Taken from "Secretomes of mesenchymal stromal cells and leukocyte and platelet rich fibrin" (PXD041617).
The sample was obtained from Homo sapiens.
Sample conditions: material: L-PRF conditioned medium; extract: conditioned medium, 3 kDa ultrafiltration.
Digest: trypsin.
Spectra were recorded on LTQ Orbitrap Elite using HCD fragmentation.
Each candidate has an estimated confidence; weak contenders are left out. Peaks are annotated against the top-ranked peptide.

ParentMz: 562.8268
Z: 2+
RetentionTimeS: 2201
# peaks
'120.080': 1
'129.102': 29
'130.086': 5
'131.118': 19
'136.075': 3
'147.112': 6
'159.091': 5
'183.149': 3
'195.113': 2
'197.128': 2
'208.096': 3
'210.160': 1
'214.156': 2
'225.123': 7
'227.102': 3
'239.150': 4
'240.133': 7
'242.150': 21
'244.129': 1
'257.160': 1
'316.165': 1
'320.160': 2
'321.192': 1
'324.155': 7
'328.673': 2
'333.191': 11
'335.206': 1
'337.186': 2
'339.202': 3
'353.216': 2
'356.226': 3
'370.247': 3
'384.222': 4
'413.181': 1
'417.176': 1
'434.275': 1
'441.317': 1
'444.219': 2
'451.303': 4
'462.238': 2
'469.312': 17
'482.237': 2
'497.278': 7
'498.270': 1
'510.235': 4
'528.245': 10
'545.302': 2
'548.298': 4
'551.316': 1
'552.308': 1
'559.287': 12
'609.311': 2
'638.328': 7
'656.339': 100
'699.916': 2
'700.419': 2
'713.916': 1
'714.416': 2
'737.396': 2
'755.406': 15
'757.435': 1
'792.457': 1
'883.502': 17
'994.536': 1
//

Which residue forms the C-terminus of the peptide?
Lysine (K).

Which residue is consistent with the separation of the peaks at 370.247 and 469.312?
For a gap of 99.065, the match is valine (V), with residue mass 99.068.

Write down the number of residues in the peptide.
9 residues long.

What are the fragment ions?
y1 147.112, y2 333.191, y3 462.238, y4 559.287, y5 656.339, y5++ 328.673, y6 755.406, y7 883.502, b2 242.150, b3 370.247, b4 469.312, b7 792.457, y1-H2O 129.102, y1-NH3 130.086, y2-NH3 316.165, y3-H2O 444.219, y5-H2O 638.328, y5-NH3++ 320.160, y6-H2O 737.396, y8-NH3 994.536, y8-H2O++ 497.278, b2-NH3 225.123, b3-NH3 353.216, b4-H2O 451.303, a2 214.156, a4 441.317, internal PP 195.113, internal VP 197.128, internal PE 227.102, internal QK 257.160, internal PPE 324.155, internal QKV 356.226, internal PEW 413.181, internal PPEW 510.235, immonium W 159.091

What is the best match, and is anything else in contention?
1) LQKVPPEWK (99%)

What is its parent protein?
Fibrinogen alpha chain (FGA, P02671), residues 241 to 249.

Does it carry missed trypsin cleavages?
1, on the C-terminal side of K3.